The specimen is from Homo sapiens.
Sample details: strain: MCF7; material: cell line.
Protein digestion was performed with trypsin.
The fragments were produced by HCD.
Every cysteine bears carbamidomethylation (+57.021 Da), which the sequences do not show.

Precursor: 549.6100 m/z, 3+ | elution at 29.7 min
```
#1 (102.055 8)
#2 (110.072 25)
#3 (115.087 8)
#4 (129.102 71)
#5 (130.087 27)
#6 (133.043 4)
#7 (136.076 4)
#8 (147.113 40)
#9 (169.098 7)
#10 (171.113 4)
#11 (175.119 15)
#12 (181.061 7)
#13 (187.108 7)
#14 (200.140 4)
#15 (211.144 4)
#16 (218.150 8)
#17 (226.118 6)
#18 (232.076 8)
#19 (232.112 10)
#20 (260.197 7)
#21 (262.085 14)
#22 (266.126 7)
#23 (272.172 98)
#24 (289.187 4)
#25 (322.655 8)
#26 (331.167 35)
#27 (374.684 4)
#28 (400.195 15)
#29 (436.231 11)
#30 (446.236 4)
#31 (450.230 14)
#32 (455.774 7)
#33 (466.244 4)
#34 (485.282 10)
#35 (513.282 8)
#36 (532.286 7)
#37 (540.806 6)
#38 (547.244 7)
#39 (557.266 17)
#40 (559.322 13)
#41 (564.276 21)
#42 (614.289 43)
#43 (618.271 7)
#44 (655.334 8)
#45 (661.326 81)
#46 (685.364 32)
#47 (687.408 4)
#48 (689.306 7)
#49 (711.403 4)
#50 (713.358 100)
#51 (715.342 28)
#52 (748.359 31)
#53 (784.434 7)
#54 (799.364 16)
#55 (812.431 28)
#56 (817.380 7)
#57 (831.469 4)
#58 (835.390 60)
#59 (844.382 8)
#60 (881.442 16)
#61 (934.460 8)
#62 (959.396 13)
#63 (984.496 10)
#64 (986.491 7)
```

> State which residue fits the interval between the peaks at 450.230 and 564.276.
Spacing 114.046 -> asparagine (N), residue mass 114.043.

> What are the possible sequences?
1) RPTSN[+0.9840]GVVSSPNSTSR | 99%

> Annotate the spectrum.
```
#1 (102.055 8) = unassigned
#2 (110.072 25) = unassigned
#3 (115.087 8) = unassigned
#4 (129.102 71) = unassigned
#5 (130.087 27) = unassigned
#6 (133.043 4) = unassigned
#7 (136.076 4) = unassigned
#8 (147.113 40) = unassigned
#9 (169.098 7) = internal VS-H2O
#10 (171.113 4) = unassigned
#11 (175.119 15) = y1
#12 (181.061 7) = unassigned
#13 (187.108 7) = internal VS
#14 (200.140 4) = unassigned
#15 (211.144 4) = unassigned
#16 (218.150 8) = unassigned
#17 (226.118 6) = unassigned
#18 (232.076 8) = unassigned
#19 (232.112 10) = unassigned
#20 (260.197 7) = unassigned
#21 (262.085 14) = unassigned
#22 (266.126 7) = unassigned
#23 (272.172 98) = unassigned
#24 (289.187 4) = unassigned
#25 (322.655 8) = y6-NH3^2+
#26 (331.167 35) = y6^2+
#27 (374.684 4) = y7^2+
#28 (400.195 15) = unassigned
#29 (436.231 11) = unassigned
#30 (446.236 4) = unassigned
#31 (450.230 14) = y4
#32 (455.774 7) = unassigned
#33 (466.244 4) = unassigned
#34 (485.282 10) = unassigned
#35 (513.282 8) = unassigned
#36 (532.286 7) = unassigned
#37 (540.806 6) = unassigned
#38 (547.244 7) = y5-NH3
#39 (557.266 17) = b5
#40 (559.322 13) = unassigned
#41 (564.276 21) = y5
#42 (614.289 43) = b6
#43 (618.271 7) = unassigned
#44 (655.334 8) = unassigned
#45 (661.326 81) = y6
#46 (685.364 32) = a7
#47 (687.408 4) = unassigned
#48 (689.306 7) = unassigned
#49 (711.403 4) = unassigned
#50 (713.358 100) = b7
#51 (715.342 28) = unassigned
#52 (748.359 31) = y7
#53 (784.434 7) = a8
#54 (799.364 16) = unassigned
#55 (812.431 28) = b8
#56 (817.380 7) = y8-H2O
#57 (831.469 4) = unassigned
#58 (835.390 60) = y8
#59 (844.382 8) = unassigned
#60 (881.442 16) = b9-H2O
#61 (934.460 8) = y9
#62 (959.396 13) = unassigned
#63 (984.496 10) = unassigned
#64 (986.491 7) = b10
```

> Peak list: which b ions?
b5, b6, b7, b8 and b10.